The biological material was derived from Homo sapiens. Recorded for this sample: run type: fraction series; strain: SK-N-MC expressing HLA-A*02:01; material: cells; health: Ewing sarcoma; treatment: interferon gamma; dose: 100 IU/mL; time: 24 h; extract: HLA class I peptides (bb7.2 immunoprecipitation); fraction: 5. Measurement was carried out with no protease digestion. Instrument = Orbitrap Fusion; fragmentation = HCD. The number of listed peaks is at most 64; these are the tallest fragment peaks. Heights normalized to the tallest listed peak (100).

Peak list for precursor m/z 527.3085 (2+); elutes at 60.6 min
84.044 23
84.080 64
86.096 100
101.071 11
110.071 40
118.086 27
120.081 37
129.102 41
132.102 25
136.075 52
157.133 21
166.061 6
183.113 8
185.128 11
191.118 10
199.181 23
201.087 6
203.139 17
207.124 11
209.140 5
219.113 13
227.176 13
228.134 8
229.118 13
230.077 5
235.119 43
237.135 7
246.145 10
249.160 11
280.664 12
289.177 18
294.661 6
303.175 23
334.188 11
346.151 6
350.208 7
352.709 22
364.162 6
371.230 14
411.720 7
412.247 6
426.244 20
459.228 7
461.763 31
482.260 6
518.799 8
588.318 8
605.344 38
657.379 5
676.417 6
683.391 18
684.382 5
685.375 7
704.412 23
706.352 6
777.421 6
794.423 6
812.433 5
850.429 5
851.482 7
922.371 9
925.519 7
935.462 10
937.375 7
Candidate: KLEPHVFAL (prob. 99%)
PTMs: none
Elemental formula: C51H80N12O12
Calculated monoisotopic mass: 1052.6019 Da
Mass error: +0.6 ppm
Matched intensity: 65%
Bonds covered: 7 of 8
Measured neutral mass: 1052.602 Da
Explained peaks:
m/z 132.102: y1
m/z 203.139: y2
m/z 350.208: y3
m/z 683.391: y6
m/z 812.433: y7
m/z 925.519: y8
m/z 371.230: b3
m/z 605.344: b5
m/z 303.175: b5^2
m/z 704.412: b6
m/z 352.709: b6^2
m/z 851.482: b7
m/z 426.244: b7^2
m/z 461.763: b8^2
m/z 185.128: y2-H2O
m/z 794.423: y7-H2O
m/z 588.318: b5-NH3
m/z 294.661: b5-NH3^2
m/z 676.417: a6
m/z 518.799: p-NH3^2
m/z 191.118: internal FA-CO
m/z 207.124: internal PH-CO
m/z 209.140: internal HV-CO
m/z 219.113: internal FA
m/z 235.119: internal PH
m/z 237.135: internal HV
m/z 334.188: internal PHV
m/z 346.151: internal EPH-H2O
m/z 364.162: internal EPH
m/z 84.044: imm. E-H2O
m/z 84.080: imm. K-NH3
m/z 86.096: imm. L/I
m/z 110.071: imm. H
m/z 120.081: imm. F